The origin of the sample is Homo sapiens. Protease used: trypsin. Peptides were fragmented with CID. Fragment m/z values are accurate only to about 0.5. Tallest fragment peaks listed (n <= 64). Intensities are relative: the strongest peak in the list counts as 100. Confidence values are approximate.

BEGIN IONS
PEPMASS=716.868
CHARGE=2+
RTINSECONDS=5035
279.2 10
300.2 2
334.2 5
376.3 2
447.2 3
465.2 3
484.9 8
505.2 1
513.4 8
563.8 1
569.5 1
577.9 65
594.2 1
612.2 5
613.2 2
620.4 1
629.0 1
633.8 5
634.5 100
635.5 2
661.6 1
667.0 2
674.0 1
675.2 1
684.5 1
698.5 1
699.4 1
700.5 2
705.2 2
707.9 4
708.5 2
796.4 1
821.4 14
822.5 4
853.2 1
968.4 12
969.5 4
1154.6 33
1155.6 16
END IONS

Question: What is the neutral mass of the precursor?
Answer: It comes to 1431.721 Da, via (m/z − 1.00728) × 2.

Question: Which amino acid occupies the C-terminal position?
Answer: Residue: phenylalanine (F).

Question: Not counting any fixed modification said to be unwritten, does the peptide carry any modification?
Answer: Yes - a TMT 6/10/11-plex tag on the N-terminus.

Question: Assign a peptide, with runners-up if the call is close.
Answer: [TMT6plex]-YAEDIFGELF (prob. 0.90)

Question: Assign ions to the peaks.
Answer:
* 1154.6 = b8
* 1155.6 = b8 isotope
* 821.4 = b5
* 968.4 = b6
* 279.2 = y2
* 612.2 = y5
* 707.9 = precursor-H2O^2
* 465.2 = y4
* 613.2 = y5 isotope

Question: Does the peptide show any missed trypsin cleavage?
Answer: Missed sites: 0.

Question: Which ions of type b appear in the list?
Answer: b5, b6 and b8.

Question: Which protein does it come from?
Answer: Actin-binding protein WASF1 (WASF1, Q92558), residues 47 to 56; it is shared, with other genes numbering 1.